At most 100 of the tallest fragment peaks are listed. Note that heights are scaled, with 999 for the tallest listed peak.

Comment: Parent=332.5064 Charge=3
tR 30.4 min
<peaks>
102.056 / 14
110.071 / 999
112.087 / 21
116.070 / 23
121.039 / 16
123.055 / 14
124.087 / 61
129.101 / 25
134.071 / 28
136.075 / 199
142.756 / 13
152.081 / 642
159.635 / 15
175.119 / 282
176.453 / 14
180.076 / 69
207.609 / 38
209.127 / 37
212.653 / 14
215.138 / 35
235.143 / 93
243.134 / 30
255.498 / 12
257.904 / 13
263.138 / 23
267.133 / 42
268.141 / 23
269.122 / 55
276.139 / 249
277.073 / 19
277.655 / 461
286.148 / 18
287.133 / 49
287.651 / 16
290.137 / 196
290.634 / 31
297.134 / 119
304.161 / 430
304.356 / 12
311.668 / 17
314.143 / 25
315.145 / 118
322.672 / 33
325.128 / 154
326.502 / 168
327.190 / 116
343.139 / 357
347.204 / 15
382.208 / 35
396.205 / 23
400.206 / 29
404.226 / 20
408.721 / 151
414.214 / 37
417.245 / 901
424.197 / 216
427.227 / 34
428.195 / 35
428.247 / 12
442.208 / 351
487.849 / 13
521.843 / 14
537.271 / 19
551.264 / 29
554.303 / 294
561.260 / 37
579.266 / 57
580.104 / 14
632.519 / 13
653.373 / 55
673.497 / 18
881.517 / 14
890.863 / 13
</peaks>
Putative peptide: (ac)-HYVHLER
Estimated probability: 0.99
Could also be: none in contention
Chemical formula: C45H66N14O12 | Monoisotopic mass: 994.4985 Da | Precursor mass error: -1.1 ppm | Explained intensity: 84% | Bond coverage: 6 of 6 | Protein: Glycogen debranching enzyme (AGL, P35573) | Measured neutral mass: 994.497 Da | Residues the ladder does not order: none
Explained peaks:
immonium E	102.056
immonium H	110.071
immonium R-NH3	112.087
immonium Y	136.075
a1	152.081
y1	175.119
b1	180.076
y3²⁺	209.127
internal LE-CO	215.138
internal YV-CO	235.143
internal LE	243.134
internal YV	263.138
y4²⁺	277.655
y2-H2O	286.148
y2-NH3	287.133
b4²⁺	290.137
y2	304.161
a2	315.145
b2-H2O	325.128
p-H2O³⁺	326.502
y5²⁺	327.190
b2	343.139
y6-NH3²⁺	400.206
y6²⁺	408.721
a3	414.214
y3	417.245
b3-H2O	424.197
b3	442.208
y4-NH3	537.271
y4	554.303
b4-H2O	561.260
b4	579.266
y5	653.373

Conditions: Sample origin: Homo sapiens. Proteins were digested with trypsin. Acquired with HCD fragmentation.